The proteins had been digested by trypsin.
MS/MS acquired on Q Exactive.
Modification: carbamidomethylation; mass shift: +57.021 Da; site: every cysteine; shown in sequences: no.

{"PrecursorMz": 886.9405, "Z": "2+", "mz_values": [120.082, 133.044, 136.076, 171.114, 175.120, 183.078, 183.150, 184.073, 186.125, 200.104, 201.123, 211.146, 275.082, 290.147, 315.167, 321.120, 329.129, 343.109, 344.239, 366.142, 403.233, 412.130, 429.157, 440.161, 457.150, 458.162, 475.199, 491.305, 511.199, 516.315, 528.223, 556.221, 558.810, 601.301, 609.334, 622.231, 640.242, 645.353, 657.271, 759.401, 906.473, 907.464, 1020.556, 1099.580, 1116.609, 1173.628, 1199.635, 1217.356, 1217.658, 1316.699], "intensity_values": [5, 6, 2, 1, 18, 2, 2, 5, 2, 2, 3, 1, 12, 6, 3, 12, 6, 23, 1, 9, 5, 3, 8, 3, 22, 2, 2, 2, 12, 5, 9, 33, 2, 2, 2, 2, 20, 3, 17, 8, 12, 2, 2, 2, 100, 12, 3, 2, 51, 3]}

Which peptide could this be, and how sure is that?
  (-17.03)-QACNVTPLFNELIDR | firm, 99%

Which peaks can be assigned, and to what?
1116.61 -> y9, 1217.66 -> y10, 556.22 -> b5, 343.11 -> b3, 457.15 -> b4, 640.24 -> b6-17, 175.12 -> y1, 657.27 -> b6, 275.08 -> CN internal, 906.47 -> y7, 528.22 -> a5, 429.16 -> a4, 759.40 -> y6, 290.15 -> y2, 133.04 -> imm C(cam), 403.23 -> y3, 516.32 -> y4, 120.08 -> imm F, 1199.64 -> y10-18, 315.17 -> NVT internal, 645.35 -> y5, 201.12 -> VT internal, 1099.58 -> y9-17, 183.15 -> PL-28 internal, 601.30 -> PLFNE internal, 558.81 -> y9^2, 609.33 -> y10^2, 183.08 -> b2, 475.20 -> CNVT internal, 211.15 -> PL internal

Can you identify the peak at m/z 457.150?
What appears at m/z 457.150 is b4, namely the first 4 residues (QACN), charge 1+.

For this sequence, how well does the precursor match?
The computed m/z is 886.9354; the error is therefore +5.7 ppm.

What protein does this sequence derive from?
Glutathione synthetase, chloroplastic (GSH2, P46416), residues 132 to 146 (not unique: other genes encoding it, 2).